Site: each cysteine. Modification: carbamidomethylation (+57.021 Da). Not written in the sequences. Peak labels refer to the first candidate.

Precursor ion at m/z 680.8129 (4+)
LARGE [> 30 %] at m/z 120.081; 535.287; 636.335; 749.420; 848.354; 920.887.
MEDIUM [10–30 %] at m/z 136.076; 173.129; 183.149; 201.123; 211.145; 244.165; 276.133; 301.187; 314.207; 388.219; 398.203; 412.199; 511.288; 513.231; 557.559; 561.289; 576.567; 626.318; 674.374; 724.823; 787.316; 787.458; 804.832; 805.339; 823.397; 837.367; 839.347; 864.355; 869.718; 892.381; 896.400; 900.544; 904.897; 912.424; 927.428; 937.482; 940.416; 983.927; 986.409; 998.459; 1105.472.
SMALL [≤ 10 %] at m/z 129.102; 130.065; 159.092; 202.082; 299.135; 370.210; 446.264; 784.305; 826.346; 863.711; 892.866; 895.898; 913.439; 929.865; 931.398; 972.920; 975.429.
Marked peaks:
m/z 244.165: y2 +PK
m/z 301.187: y3 +G
m/z 388.219: y4 +S
m/z 535.287: y5 +F
m/z 636.335: y6 +T
m/z 749.420: y7 +L
m/z 937.482: y9 +GM
m/z 724.823: y14 2+
m/z 804.832: y15 2+ +C
m/z 848.354: y16 2+ +S
m/z 904.897: y17 2+ +L
m/z 940.416: y18 2+ +A
m/z 983.927: y19 2+ +S
m/z 1105.472: y21 2+ +DQ
m/z 211.145: b2 +LP
m/z 511.288: b5 +SNV
m/z 626.318: b6 +D
m/z 129.102: y1-H2O
m/z 370.210: y4-H2O
m/z 839.347: y16-H2O 2+
m/z 895.898: y17-H2O 2+
m/z 823.397: b8-H2O
m/z 183.149: a2
m/z 173.129: LS-CO internal
m/z 201.123: LS internal
m/z 202.082: SN internal
m/z 299.135: PSN internal
m/z 398.203: PSNV internal
m/z 513.231: PSNVD internal
m/z 120.081: imm F
m/z 805.339: y15 2+ isotope
m/z 896.400: y17-H2O 2+ isotope
Possible identities:
1) LPSNVDQSALSCSLSADGMLTFSGPK, carrying a calcium ion in place of two protons (+37.947 Da) at an undetermined site: fairly confident
Taxon: Bos taurus | Measured neutral mass: 2719.222 Da

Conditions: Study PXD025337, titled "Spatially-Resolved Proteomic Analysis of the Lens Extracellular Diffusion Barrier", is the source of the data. Organism(s): Bos taurus. Sample conditions: material: lens cortex (laser capture microdissected). The protease here was trypsin. Fragmentation by HCD; spectra measured on Q Exactive Plus.